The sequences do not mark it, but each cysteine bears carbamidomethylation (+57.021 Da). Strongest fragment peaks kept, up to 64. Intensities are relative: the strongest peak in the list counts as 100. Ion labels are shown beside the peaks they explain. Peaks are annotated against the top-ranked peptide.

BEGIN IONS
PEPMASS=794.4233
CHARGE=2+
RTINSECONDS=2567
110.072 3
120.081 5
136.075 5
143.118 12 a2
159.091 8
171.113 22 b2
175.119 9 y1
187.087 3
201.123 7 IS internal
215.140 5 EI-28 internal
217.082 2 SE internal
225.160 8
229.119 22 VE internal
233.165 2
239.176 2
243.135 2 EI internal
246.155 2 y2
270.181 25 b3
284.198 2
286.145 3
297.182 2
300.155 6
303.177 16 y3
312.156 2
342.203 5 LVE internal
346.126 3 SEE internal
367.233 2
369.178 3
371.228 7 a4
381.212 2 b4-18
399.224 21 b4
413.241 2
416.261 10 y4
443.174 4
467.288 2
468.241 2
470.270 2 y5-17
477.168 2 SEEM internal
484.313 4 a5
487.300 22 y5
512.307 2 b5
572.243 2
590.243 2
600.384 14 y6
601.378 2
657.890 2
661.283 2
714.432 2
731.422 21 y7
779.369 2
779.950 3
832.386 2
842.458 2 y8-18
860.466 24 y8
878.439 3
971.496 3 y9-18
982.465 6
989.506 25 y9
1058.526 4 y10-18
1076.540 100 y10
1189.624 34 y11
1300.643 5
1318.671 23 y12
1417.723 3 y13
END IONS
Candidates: {"GLVEISEEMIALGAR": "99%"}
PTMs: none
Chemical formula: C68H118N18O23S
Intensity explained: 82%

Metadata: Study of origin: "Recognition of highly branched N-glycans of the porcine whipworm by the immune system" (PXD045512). Organism(s): Trichuris suis. The proteins were cleaved with trypsin. Analysis was carried out on Q Exactive.